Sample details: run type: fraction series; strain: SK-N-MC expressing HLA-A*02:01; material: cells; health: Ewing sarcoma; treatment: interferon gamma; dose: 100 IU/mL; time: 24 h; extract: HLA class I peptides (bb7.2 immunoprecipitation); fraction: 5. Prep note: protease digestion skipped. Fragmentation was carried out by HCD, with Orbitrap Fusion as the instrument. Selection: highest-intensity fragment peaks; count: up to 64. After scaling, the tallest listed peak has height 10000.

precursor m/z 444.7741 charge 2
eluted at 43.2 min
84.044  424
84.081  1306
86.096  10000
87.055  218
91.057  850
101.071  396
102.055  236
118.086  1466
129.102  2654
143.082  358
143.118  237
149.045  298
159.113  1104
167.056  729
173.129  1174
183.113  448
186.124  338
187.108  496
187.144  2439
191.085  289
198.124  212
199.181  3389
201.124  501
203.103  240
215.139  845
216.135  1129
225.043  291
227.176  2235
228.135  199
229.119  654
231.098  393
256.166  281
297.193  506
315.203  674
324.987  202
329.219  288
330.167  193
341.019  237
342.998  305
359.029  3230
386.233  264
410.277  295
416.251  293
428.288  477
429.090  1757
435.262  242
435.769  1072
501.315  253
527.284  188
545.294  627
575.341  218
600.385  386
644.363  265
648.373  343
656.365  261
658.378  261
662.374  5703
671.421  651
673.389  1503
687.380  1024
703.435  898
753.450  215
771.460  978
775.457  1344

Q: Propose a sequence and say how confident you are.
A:
  ILSKVTEV (0.95)

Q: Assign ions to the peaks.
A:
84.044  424 immonium E-H2O
84.081  1306 immonium K-NH3
86.096  10000 immonium L/I
87.055  218 n/a
91.057  850 n/a
101.071  396 n/a
102.055  236 immonium E
118.086  1466 y1
129.102  2654 n/a
143.082  358 n/a
143.118  237 n/a
149.045  298 n/a
159.113  1104 n/a
167.056  729 n/a
173.129  1174 internal-LS-CO
183.113  448 internal-LS-H2O
186.124  338 n/a
187.108  496 n/a
187.144  2439 n/a
191.085  289 n/a
198.124  212 internal-SK-H2O
199.181  3389 a2
201.124  501 internal-LS
203.103  240 internal-TE-CO
215.139  845 n/a
216.135  1129 internal-SK
225.043  291 n/a
227.176  2235 b2
228.135  199 n/a
229.119  654 y2-H2O
231.098  393 internal-TE
256.166  281 n/a
297.193  506 internal-SKV-H2O
315.203  674 internal-SKV
324.987  202 n/a
329.219  288 internal-LSK
330.167  193 y3-H2O
341.019  237 n/a
342.998  305 n/a
359.029  3230 n/a
386.233  264 b7^2+
410.277  295 n/a
416.251  293 internal-SKVT
428.288  477 internal-LSKV
429.090  1757 n/a
435.262  242 n/a
435.769  1072 prec-H2O^2+
501.315  253 n/a
527.284  188 n/a
545.294  627 n/a
575.341  218 y5
600.385  386 n/a
644.363  265 y6-H2O
648.373  343 n/a
656.365  261 n/a
658.378  261 n/a
662.374  5703 y6
671.421  651 n/a
673.389  1503 n/a
687.380  1024 n/a
703.435  898 n/a
753.450  215 b7-H2O
771.460  978 b7
775.457  1344 y7

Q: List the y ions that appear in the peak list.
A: y1, y5, y6 and y7.